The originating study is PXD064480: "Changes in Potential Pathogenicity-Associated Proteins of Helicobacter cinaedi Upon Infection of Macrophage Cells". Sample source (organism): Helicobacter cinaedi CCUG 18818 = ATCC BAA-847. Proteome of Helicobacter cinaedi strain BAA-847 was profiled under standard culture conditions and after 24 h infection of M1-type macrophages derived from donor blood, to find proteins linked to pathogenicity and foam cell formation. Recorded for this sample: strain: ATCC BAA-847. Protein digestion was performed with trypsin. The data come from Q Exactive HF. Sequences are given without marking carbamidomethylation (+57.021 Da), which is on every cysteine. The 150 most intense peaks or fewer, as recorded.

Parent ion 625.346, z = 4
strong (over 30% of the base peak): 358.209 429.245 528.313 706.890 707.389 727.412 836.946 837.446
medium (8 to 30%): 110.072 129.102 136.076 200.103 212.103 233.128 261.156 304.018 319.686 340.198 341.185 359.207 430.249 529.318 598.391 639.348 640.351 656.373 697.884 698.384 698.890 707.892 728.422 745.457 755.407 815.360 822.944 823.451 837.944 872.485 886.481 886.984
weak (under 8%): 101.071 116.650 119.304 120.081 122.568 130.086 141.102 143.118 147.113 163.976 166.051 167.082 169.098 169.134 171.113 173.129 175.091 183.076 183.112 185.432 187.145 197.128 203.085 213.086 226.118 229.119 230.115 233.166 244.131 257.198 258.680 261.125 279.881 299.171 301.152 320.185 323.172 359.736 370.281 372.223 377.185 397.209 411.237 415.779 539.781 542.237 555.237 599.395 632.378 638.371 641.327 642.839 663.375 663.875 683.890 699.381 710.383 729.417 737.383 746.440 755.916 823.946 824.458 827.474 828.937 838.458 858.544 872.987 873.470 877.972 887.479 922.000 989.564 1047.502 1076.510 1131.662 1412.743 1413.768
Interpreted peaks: 358.209 -> y3; 429.245 -> y4; 836.946 -> b15^2; 706.890 -> b13^2; 528.313 -> y5; 837.446 -> b15^2 iso1; 727.412 -> y7; 707.389 -> b13^2 iso1; 639.348 -> y6-NH3; 697.884 -> b13-H2O^2; 837.944 -> b15^2 iso2; 212.103 -> int(PN); 129.102 -> b2^2; 261.156 -> y2; 886.481 -> b16^2; 656.373 -> y6; 698.384 -> b13-H2O^2 iso1; 200.103 -> int(AQ); 707.892 -> b13^2 iso2; 886.984 -> b16^2 iso1; 598.391 -> b5; 728.422 -> y7 iso1; 341.185 -> y3-NH3; 745.457 -> b6; 430.249 -> y4 iso1; 110.072 -> imm(H); 233.128 -> int(PY-CO); 136.076 -> imm(Y); 640.351 -> y6-NH3 iso1; 529.318 -> y5 iso1; 698.890 -> b13-H2O^2 iso2; 340.198 -> y3-H2O; 755.407 -> b14^2; 922.000 -> b17^2; 710.383 -> y7-NH3; 299.171 -> int(VAQ); 120.081 -> imm(F); 887.479 -> b16^2 iso2; 858.544 -> b7; 261.125 -> int(PY); 229.119 -> int(DL); 147.113 -> y1; 101.071 -> imm(Q); 1131.662 -> b10; 244.131 -> y2-NH3; 372.223 -> b3; 171.113 -> int(VA); 411.237 -> y4-H2O; 257.198 -> b2; 599.395 -> b5 iso1; 663.875 -> b12^2 iso1; 663.375 -> b12^2; 877.972 -> b16-NH3^2; 143.118 -> int(VA-CO); 141.102 -> int(AP-CO); 203.085 -> int(MA); 169.098 -> int(AP); 175.091 -> int(MA-CO); 130.086 -> y1-NH3; 122.568 -> y2-NH3^2
Candidate: KKDLLFIMAAHGSPYVAQVAPNK
Estimated probability: 99%
Mods: none | Chemical formula: C115H184N30O30S | Theoretical neutral mass: 2497.3515 Da | Cleavages seen: 17 of 22 | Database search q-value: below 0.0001 | Species: Helicobacter cinaedi | Residues the ladder does not order: M8-A10, H11-G12